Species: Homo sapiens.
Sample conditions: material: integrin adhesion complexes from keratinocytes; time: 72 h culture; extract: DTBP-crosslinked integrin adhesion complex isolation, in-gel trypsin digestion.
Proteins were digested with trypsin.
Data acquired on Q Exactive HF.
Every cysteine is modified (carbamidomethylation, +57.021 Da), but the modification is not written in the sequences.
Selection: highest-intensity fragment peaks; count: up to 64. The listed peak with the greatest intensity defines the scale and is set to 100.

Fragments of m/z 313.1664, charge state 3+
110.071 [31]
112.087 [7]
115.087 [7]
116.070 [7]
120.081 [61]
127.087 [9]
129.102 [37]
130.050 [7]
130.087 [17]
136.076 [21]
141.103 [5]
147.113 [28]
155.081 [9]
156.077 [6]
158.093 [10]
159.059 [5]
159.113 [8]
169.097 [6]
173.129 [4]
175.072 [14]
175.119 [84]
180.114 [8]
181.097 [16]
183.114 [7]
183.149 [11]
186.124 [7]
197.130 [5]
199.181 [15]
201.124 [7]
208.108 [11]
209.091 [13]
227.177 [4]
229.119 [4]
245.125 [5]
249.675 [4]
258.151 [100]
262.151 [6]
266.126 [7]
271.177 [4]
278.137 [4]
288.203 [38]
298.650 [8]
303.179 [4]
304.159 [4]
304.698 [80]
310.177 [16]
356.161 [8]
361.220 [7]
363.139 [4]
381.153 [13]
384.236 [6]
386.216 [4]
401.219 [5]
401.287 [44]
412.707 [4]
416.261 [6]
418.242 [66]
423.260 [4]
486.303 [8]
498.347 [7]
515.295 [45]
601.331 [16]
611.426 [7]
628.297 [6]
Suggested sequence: IICKEM[Oxidation]K - 55%
Peak identities:
110.071 [31] none
112.087 [7] none
115.087 [7] none
116.070 [7] none
120.081 [61] none
127.087 [9] none
129.102 [37] y1-18
130.050 [7] none
130.087 [17] y1-17
136.076 [21] none
141.103 [5] none
147.113 [28] y1
155.081 [9] none
156.077 [6] none
158.093 [10] none
159.059 [5] none
159.113 [8] none
169.097 [6] none
173.129 [4] none
175.072 [14] none
175.119 [84] none
180.114 [8] none
181.097 [16] none
183.114 [7] none
183.149 [11] none
186.124 [7] none
197.130 [5] none
199.181 [15] a2
201.124 [7] none
208.108 [11] none
209.091 [13] none
227.177 [4] b2
229.119 [4] none
245.125 [5] none
249.675 [4] none
258.151 [100] b4^2
262.151 [6] none
266.126 [7] none
271.177 [4] none
278.137 [4] none
288.203 [38] none
298.650 [8] none
303.179 [4] none
304.159 [4] none
304.698 [80] none
310.177 [16] none
356.161 [8] y5^2
361.220 [7] none
363.139 [4] none
381.153 [13] none
384.236 [6] none
386.216 [4] none
401.219 [5] none
401.287 [44] none
412.707 [4] y6^2
416.261 [6] none
418.242 [66] none
423.260 [4] none
486.303 [8] none
498.347 [7] none
515.295 [45] b4
601.331 [16] none
611.426 [7] none
628.297 [6] none